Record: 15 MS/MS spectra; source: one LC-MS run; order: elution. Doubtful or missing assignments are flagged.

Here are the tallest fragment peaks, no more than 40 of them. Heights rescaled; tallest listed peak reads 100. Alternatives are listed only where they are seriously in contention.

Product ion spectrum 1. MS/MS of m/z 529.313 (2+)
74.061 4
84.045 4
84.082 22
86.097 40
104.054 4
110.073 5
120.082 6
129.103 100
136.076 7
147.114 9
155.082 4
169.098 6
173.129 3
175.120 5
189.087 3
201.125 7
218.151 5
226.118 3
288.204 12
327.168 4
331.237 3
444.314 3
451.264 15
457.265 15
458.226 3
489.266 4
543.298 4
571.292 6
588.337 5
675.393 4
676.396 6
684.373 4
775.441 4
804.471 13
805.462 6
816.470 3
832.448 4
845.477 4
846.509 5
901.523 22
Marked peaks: [(129.103, "a1"), (86.097, "immonium L/I"), (901.523, "y9"), (84.082, "immonium K-NH3"), (451.264, "y9^2"), (804.471, "y8"), (147.114, "y1"), (201.125, "y2-NH3"), (571.292, "internal-PGATML"), (218.151, "y2"), (74.061, "immonium T"), (104.054, "immonium M"), (327.168, "internal-PGAT"), (155.082, "internal-PG"), (331.237, "y3"), (226.118, "internal-PGA"), (444.314, "y4")]
Call: (cam)-VPGATMLLAK 90%
Bonds covered: 6 of 9 | Stretches of unproven order: G3-M6

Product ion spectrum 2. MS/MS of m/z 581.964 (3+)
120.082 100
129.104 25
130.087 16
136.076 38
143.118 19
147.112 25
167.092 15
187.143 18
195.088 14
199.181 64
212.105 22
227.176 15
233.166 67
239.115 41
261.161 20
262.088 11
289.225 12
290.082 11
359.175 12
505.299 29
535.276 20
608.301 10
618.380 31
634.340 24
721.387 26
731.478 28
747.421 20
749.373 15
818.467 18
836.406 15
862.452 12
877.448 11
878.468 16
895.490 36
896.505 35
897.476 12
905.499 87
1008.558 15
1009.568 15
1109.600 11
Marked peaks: [(120.082, "immonium F"), (136.076, "immonium Y"), (618.380, "y5"), (505.299, "y4"), (731.478, "y6"), (129.104, "y1-H2O"), (147.112, "y1"), (130.087, "y1-NH3"), (289.225, "y2"), (262.088, "a2"), (290.082, "b2")]
Call: C(cam)EFQDAYVLLSEK(me)K 40%; or another sequence or form 60%

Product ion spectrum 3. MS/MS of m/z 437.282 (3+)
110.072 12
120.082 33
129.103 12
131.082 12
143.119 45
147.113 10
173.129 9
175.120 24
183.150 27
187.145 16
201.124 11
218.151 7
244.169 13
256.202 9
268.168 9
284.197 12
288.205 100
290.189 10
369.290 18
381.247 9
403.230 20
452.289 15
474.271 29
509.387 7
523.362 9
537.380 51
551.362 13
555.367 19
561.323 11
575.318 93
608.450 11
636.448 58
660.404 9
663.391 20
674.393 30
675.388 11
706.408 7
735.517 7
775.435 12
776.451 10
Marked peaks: [(288.205, "y2"), (575.318, "y5"), (636.448, "b6"), (537.380, "b5"), (674.393, "y6"), (474.271, "y4"), (175.120, "y1"), (403.230, "y3"), (369.290, "b3"), (608.450, "a6"), (201.124, "internal-VT"), (173.129, "internal-VT-CO"), (256.202, "b2"), (268.168, "internal-PAV"), (735.517, "b7"), (509.387, "a5")]
Call: LK(me)LPAVVTADLR 85%; or another sequence or form 15%
Bonds covered: 9 of 11 | Stretches of unproven order: L1-K2, P4-A5

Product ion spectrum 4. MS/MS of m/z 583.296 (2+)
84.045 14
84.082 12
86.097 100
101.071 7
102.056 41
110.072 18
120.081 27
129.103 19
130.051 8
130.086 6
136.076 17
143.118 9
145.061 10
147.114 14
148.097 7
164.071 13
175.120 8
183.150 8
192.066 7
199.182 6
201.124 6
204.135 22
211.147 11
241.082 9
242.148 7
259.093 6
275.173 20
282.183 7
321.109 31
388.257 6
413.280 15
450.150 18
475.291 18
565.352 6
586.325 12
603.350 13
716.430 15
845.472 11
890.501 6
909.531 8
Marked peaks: [(86.097, "immonium L/I"), (102.056, "immonium E"), (321.109, "b2"), (204.135, "y2"), (275.173, "y3"), (129.103, "y1-H2O"), (450.150, "b3"), (475.291, "y5"), (136.076, "immonium Y"), (716.430, "y7"), (147.114, "y1"), (84.045, "immonium E-H2O"), (164.071, "a1"), (603.350, "y6"), (586.325, "y6-NH3"), (84.082, "immonium K-NH3"), (845.472, "y8"), (241.082, "internal-EE-H2O"), (192.066, "b1"), (242.148, "internal-LQ"), (101.071, "immonium Q"), (130.086, "y1-NH3"), (201.124, "internal-SL"), (259.093, "internal-EE"), (388.257, "y4")]
Call: (fo)-YEELQSLAGK 90%
Bonds covered: 9 of 9 | Stretches of unproven order: none

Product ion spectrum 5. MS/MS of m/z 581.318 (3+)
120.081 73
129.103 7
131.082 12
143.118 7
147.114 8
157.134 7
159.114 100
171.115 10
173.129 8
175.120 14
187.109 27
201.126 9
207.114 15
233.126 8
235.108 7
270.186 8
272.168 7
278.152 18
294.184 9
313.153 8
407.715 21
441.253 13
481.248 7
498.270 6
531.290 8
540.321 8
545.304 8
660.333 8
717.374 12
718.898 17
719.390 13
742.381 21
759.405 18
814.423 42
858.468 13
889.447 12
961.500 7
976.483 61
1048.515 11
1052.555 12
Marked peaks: [(120.081, "immonium F"), (742.381, "y6-NH3"), (278.152, "a2"), (759.405, "y6"), (718.898, "y13^2"), (175.120, "y1"), (858.468, "y7"), (131.082, "a1"), (1052.555, "y9"), (660.333, "y5"), (545.304, "y4"), (498.270, "y8^2")]
Call: (cam)-TFGLTLGHVVDEIQR 65%; or another sequence or form 35%

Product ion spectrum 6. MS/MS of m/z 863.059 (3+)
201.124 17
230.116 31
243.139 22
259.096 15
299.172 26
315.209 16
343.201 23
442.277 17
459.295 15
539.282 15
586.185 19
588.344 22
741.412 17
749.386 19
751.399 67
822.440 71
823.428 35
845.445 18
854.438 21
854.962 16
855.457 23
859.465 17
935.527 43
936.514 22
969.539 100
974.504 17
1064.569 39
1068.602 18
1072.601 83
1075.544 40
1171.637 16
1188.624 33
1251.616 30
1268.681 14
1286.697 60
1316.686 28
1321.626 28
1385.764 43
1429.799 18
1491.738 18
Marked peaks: [(822.440, "y7"), (751.399, "y6"), (935.527, "y8"), (1064.569, "y9"), (299.172, "internal-QVA"), (588.344, "y5"), (259.096, "b2"), (459.295, "y4")]
Call: EEFASTC(cam)PDDEEIELAYEQVAK(me) 25%; or another sequence or form 75%

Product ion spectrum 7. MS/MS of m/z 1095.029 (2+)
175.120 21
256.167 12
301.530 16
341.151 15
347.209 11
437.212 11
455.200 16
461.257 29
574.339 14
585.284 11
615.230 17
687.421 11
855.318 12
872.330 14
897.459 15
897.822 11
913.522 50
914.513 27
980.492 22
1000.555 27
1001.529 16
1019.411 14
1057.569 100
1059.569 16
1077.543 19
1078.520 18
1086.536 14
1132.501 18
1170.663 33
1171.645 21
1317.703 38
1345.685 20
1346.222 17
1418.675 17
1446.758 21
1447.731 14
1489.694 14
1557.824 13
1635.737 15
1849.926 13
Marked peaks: none
Call: no confident match

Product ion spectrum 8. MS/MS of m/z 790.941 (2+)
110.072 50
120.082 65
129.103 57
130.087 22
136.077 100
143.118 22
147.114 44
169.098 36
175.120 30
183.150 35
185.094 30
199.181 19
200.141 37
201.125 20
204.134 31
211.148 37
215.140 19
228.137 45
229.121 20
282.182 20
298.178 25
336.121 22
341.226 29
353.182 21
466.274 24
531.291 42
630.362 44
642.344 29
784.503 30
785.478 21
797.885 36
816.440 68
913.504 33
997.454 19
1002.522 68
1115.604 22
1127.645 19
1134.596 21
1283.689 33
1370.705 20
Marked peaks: [(816.440, "y7"), (1002.522, "y8"), (129.103, "y1-H2O"), (147.114, "y1"), (630.362, "y6"), (531.291, "y5"), (211.148, "b2"), (183.150, "a2"), (1283.689, "y11"), (204.134, "y2"), (642.344, "y11^2"), (298.178, "b3"), (466.274, "b5"), (130.087, "y1-NH3"), (1115.604, "y9"), (353.182, "internal-PSPA"), (282.182, "internal-PAL"), (1370.705, "y12")]
Call: LPSPALWWVNGK(fo)GK 80%; or another sequence or form 20%

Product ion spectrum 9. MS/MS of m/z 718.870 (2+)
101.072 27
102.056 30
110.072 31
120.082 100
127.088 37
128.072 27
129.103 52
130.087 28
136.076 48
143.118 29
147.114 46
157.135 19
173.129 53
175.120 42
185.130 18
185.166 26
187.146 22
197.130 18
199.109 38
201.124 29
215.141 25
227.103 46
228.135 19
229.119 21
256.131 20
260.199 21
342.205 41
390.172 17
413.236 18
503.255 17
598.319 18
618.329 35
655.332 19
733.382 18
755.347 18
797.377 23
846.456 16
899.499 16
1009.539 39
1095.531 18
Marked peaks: [(129.103, "y1-H2O"), (136.076, "immonium Y"), (147.114, "y1"), (342.205, "b3"), (201.124, "a2"), (130.087, "y1-NH3"), (797.377, "y7"), (229.119, "b2"), (413.236, "b4"), (1095.531, "y10")]
Call: (fo)-SLIANLAAANC(cam)YK 40%; or another sequence or form 60%

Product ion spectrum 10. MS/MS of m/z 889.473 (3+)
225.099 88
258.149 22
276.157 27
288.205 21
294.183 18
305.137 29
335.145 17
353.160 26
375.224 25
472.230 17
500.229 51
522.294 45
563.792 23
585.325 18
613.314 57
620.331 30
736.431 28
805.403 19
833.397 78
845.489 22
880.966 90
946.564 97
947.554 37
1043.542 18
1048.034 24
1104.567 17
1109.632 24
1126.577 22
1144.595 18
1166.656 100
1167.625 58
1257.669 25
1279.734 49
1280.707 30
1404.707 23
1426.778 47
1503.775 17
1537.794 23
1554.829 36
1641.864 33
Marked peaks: none
Call: not identified

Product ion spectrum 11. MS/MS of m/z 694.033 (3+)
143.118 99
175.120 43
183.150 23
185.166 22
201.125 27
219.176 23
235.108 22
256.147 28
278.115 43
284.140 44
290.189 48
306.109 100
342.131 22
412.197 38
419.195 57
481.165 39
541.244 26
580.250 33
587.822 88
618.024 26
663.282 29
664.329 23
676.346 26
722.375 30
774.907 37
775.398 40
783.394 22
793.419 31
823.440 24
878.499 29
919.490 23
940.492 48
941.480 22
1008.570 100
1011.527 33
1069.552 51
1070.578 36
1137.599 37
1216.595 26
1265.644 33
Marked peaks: [(1008.570, "y9"), (306.109, "b3"), (419.195, "b4"), (278.115, "a3"), (175.120, "y1"), (412.197, "internal-PWQ"), (1137.599, "y10"), (774.907, "y13^2"), (1265.644, "y11"), (541.244, "internal-PWQE"), (823.440, "y7-NH3")]
Call: (fo)-GGYILPWQEPALNTHLSR 35%; or another sequence or form 65%

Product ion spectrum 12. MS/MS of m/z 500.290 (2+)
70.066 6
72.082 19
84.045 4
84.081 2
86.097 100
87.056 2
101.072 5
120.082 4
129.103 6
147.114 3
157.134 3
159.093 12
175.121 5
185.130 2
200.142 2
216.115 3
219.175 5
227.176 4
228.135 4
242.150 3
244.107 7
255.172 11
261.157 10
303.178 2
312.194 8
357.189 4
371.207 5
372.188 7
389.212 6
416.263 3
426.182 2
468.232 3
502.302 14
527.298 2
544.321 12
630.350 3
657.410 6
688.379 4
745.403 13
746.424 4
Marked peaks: [(86.097, "immonium L/I"), (502.302, "y4"), (745.403, "y6"), (159.093, "immonium W"), (255.172, "b2"), (261.157, "y2"), (312.194, "b3"), (372.188, "y3-NH3"), (244.107, "internal-GW"), (129.103, "y1-H2O"), (389.212, "y3"), (101.072, "immonium Q"), (371.207, "y3-H2O"), (227.176, "a2"), (688.379, "y5"), (84.045, "immonium Q-NH3"), (216.115, "internal-GW-CO"), (242.150, "internal-IQ"), (147.114, "y1"), (84.081, "immonium K-NH3"), (87.056, "immonium N")]
Call: (fo)-LLGWIQNK 85%; or another sequence or form 15%
Bonds covered: 6 of 7 | Stretches of unproven order: L1-L2

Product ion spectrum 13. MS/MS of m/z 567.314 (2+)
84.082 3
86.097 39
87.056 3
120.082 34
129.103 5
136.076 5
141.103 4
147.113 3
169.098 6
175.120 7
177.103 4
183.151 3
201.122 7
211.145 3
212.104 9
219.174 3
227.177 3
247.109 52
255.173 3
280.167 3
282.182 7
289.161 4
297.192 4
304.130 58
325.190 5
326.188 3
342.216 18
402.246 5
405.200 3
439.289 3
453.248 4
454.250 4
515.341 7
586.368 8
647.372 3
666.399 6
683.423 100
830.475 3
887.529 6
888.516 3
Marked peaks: [(683.423, "y6"), (304.130, "b3"), (247.109, "b2"), (86.097, "immonium L/I"), (120.082, "immonium F"), (342.216, "y6^2"), (586.368, "y5"), (175.120, "y1"), (282.182, "internal-PAL"), (666.399, "y6-NH3"), (169.098, "internal-PA"), (402.246, "y3"), (289.161, "y2"), (141.103, "internal-PA-CO"), (87.056, "immonium N"), (227.177, "internal-LI")]
Call: (fo)-FAGFPALINR 85%; or another sequence or form 15%
Bonds covered: 7 of 9 | Stretches of unproven order: F1-A2, A6-L7

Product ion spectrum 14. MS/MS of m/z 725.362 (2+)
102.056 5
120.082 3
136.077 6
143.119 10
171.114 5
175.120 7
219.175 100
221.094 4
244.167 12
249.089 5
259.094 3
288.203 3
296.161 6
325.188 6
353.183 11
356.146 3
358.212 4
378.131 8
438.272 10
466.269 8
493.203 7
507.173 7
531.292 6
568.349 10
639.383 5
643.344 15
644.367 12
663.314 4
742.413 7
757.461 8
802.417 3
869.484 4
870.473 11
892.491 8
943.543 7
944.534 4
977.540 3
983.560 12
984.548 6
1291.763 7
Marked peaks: [(644.367, "y5"), (757.461, "y6"), (378.131, "b3"), (175.120, "y1"), (507.173, "b4"), (943.543, "y7"), (531.292, "y4"), (136.077, "immonium Y"), (249.089, "b2"), (102.056, "immonium E"), (221.094, "a2"), (288.203, "y2")]
Call: (fo)-GYEEWLLNEIR 85%; or another sequence or form 15%
Bonds covered: 8 of 10 | Stretches of unproven order: G1-Y2, N8-E9

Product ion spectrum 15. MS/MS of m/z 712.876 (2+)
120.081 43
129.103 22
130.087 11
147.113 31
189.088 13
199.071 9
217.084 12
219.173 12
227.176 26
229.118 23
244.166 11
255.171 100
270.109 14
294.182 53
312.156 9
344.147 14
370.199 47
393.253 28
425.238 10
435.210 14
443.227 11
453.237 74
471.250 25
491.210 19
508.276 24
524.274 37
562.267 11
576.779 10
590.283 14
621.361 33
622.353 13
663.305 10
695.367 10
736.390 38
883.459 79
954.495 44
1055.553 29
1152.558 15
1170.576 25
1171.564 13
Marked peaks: [(255.171, "b2"), (883.459, "y7"), (453.237, "b4-H2O"), (294.182, "y2"), (370.199, "b3"), (954.495, "y8"), (120.081, "immonium F"), (736.390, "y6"), (524.274, "b5-H2O"), (621.361, "y5"), (147.113, "y1"), (1055.553, "y9"), (393.253, "y3"), (227.176, "a2"), (471.250, "b4"), (1170.576, "y10"), (508.276, "y4"), (229.118, "internal-LD"), (129.103, "y1-H2O"), (1152.558, "y10-H2O"), (344.147, "internal-DLD"), (189.088, "internal-DT-CO"), (217.084, "internal-DT"), (130.087, "y1-NH3"), (576.779, "y10-H2O^2"), (199.071, "internal-DT-H2O")]
Call: (fo)-LLDTAFDLDVFK 90%
Bonds covered: 10 of 11 | Stretches of unproven order: L1-L2

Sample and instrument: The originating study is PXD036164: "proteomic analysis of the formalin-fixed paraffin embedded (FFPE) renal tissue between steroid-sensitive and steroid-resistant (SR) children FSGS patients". Source organism: Homo sapiens. Sample conditions: material: kidney biopsy, formalin-fixed paraffin-embedded; clinical group: focal segmental glomerulosclerosis (children). Cleavage enzyme: trypsin. The instrument in this experiment was Q Exactive HF; ions were fragmented by HCD.